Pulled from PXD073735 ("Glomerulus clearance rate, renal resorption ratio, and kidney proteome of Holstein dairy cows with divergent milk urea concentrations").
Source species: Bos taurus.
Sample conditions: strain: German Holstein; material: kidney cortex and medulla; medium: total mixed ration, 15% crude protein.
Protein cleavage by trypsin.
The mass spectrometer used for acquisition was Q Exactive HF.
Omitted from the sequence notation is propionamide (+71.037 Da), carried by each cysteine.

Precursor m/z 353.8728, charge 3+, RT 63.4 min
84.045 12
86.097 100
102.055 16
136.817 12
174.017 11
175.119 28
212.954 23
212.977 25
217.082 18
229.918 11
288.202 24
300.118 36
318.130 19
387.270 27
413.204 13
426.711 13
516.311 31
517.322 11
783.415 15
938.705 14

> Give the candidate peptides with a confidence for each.
SETLIEVLR [very high]

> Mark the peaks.
84.045 Imm-E-18; 86.097 Imm-L/I; 102.055 Imm-E; 175.119 y1; 217.082 b2; 288.202 y2; 300.118 b3-18; 318.130 b3; 387.270 y3; 413.204 b4-18; 516.311 y4